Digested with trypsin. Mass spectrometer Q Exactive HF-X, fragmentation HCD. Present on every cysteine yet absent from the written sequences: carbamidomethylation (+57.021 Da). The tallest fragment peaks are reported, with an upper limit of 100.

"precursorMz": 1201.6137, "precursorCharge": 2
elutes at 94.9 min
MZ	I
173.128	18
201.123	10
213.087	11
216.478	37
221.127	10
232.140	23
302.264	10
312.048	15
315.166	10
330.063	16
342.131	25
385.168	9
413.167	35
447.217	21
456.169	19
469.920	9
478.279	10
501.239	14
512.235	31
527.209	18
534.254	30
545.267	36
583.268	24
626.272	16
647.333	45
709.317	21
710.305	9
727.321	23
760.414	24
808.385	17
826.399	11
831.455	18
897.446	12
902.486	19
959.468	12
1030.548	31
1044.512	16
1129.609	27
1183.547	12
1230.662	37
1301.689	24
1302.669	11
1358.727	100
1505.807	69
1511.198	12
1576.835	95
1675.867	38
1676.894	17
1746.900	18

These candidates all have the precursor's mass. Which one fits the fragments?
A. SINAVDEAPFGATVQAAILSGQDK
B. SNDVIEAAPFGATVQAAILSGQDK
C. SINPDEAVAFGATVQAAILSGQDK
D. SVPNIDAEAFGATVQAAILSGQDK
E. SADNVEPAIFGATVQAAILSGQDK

C, which is SINPDEAVAFGATVQAAILSGQDK. Matched b and y ions per candidate: 17 for A, 14 for B, 19 for C, 16 for D and 14 for E.

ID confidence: almost certain, 99%
Peak labels:
173.128: a(2)
201.123: b(2)
213.087: internal PD
315.166: b(3)
342.131: internal PDE
413.167: internal PDEA
447.217: y(4)
456.169: internal NPDE
512.235: internal PDEAV
534.254: y(5)
583.268: internal PDEAVA
647.333: y(6)
709.317: b(7)-18
710.305: b(7)-17
727.321: b(7)
760.414: y(7)
808.385: b(8)-18
826.399: b(8)
831.455: y(8)
897.446: b(9)
902.486: y(9)
1030.548: y(10)
1044.512: b(10)
1129.609: y(11)
1230.662: y(12)
1301.689: y(13)
1358.727: y(14)
1505.807: y(15)
1576.835: y(16)